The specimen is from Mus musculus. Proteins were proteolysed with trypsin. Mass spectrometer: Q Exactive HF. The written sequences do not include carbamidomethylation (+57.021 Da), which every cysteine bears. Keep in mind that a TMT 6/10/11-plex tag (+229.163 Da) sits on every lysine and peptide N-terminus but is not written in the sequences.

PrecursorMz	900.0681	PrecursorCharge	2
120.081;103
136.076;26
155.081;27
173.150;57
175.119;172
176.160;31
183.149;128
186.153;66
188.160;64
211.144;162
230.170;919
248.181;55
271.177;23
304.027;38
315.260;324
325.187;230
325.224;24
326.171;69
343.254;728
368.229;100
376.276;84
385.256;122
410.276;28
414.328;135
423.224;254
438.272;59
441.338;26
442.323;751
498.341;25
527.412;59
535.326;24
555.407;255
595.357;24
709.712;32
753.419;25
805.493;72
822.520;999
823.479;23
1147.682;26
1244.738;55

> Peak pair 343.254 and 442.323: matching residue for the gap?
Delta = 99.069; match: valine (V) (residue mass 99.068).

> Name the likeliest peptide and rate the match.
LVLPPLDPLNLPLR - near certain

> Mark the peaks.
{"y1": 175.119, "y3": 385.256, "y4": 498.341, "y7": 822.520, "y10": 1147.682, "y11": 1244.738, "b1": 343.254, "b2": 442.323, "b3": 555.407, "y2-NH3": 271.177, "y3-NH3": 368.229, "y5-NH3": 595.357, "y7-NH3": 805.493, "a1": 315.260, "a2": 414.328, "a3": 527.412, "internal LP-CO": 183.149, "internal LP": 211.144, "internal PLN": 325.187, "internal PLD": 326.171, "internal PPLD": 423.224, "internal PLNL": 438.272, "internal PLNLP": 535.326, "cleaved tag": 230.170}

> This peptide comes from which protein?
Superkiller complex protein 2 (Skic2, Q6NZR5), residues 7 to 20.

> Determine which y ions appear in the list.
y1, y3, y4, y7, y10 and y11.

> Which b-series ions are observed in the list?
b1, b2 and b3.

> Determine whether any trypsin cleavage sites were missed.
There are none.